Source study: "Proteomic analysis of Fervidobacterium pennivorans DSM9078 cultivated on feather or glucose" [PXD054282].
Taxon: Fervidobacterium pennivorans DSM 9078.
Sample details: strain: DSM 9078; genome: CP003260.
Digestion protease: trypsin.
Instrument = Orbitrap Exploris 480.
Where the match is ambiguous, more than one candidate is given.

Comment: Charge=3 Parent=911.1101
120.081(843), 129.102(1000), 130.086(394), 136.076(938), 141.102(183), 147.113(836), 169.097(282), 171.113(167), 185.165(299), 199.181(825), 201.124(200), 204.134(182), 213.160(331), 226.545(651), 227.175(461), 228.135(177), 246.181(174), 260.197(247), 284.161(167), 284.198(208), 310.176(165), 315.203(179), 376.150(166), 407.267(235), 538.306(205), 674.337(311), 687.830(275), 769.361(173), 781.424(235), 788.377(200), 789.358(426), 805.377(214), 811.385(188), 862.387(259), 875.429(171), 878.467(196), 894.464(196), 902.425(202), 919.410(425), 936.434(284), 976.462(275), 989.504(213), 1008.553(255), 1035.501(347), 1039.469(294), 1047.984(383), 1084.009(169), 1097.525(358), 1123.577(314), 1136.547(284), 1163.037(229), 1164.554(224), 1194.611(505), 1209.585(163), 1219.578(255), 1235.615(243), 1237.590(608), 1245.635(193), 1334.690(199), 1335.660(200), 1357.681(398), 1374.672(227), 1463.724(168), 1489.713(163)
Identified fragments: 120.08 is imm. F | 129.10 is y1-H2O+ | 130.09 is y1-NH3+ | 136.08 is imm. Y | 147.11 is y1+ | 171.11 is GI internal | 201.12 is VT internal | 204.13 is y3++ | 228.14 is GGI internal | 260.20 is y2+ | 407.27 is y3+ | 538.31 is y4+ | 674.34 is b6+ | 687.83 is b12++ | 769.36 is b13++ | 781.42 is y7+ | 789.36 is b7+ | 862.39 is b15++ | 919.41 is b17++ | 936.43 is b8+ | 1008.55 is y10+ | 1035.50 is b9+ | 1039.47 is b20-NH3++ | 1047.98 is b20++ | 1097.53 is b21++ | 1123.58 is y11+ | 1136.55 is b10+ | 1163.04 is b22++ | 1194.61 is y12+ | 1209.59 is a11+ | 1219.58 is b11-H2O+ | 1237.59 is b11+ | 1357.68 is y13+
Rank 1: SEGRFPDFVTTHYADGGISGVMFLK
ID confidence: very strong, 99%
Other candidates: none close
Calculated mass: 2730.3112 Da | Share of listed intensity explained: 61% | Backbone bonds with an ion: 17 of 24 | Residues the ladder does not order: S1-P6, S19-G20